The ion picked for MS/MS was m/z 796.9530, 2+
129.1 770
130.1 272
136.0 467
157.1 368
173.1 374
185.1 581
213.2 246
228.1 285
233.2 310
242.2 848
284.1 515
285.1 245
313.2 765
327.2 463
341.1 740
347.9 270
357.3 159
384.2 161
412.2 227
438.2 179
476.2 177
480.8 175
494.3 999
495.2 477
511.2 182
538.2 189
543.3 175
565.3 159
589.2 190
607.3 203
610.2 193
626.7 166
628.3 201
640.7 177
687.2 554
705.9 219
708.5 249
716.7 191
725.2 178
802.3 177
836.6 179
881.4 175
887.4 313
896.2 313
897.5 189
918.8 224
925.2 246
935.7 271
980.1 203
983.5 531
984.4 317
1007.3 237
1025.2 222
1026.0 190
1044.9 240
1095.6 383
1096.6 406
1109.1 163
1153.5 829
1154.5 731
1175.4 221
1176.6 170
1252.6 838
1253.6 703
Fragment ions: 284.1 is y2+ +HK, 494.3 is y4+ +PL, 607.3 is y5+ +L, 983.5 is y8+ +SCW, 1096.6 is y9+ +L, 1153.5 is y10+ +G, 1252.6 is y11+ +V, 185.1 is b2+ +LA, 242.2 is b3+ +G, 341.1 is b4+ +V, 129.1 is y1-H2O+, 476.2 is y4-H2O+, 157.1 is a2+, 313.2 is a4+, 984.4 is y8+ isotope, 1154.5 is y10+ isotope, 1253.6 is y11+ isotope
Interpretation: LAGVVGLSCWLPLHK
P(correct): 99%
Modified residues: none; Monoisotopic mass: 1591.8909 Da; Bond coverage: 9 of 14

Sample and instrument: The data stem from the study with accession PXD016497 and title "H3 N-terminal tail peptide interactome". Biological source: Xenopus laevis. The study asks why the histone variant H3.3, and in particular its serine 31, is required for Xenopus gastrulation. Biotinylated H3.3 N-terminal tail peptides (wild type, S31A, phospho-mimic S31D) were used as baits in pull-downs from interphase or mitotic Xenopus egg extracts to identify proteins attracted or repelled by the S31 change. Recorded for this sample: material: egg extract; extract: biotinylated H3.3 N-terminal tail peptide pull-down, streptavidin beads. Protein digestion was performed with trypsin. Run on Orbitrap Fusion, fragmented with HCD. The fragment scans are low resolution (about ±0.5 m/z).